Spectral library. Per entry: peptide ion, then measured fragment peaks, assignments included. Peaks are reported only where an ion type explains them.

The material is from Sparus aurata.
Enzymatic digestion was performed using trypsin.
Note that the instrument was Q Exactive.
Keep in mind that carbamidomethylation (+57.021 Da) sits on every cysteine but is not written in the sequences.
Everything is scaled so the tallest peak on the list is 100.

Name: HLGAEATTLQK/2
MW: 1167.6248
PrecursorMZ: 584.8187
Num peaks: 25
84.045 20 E-H2O immonium
84.081 35 K-NH3 immonium
86.097 66 L/I immonium
101.071 21 Q immonium
102.055 10 E immonium
110.071 100 H immonium
129.102 43 y1-H2O
130.086 17 y1-NH3
147.113 27 y1
215.139 13 internal TL
223.155 76 a2
242.149 9 internal LQ
251.150 73 b2
257.160 13 y2-H2O
258.144 24 y2-NH3
275.171 13 y2
290.160 8 b3-H2O
388.254 10 y3
489.302 7 y4
579.286 7 b6
763.373 12 b8-H2O
781.383 11 b8
894.460 7 b9
918.487 40 y9
1031.568 9 y10
Match confidence: 0.99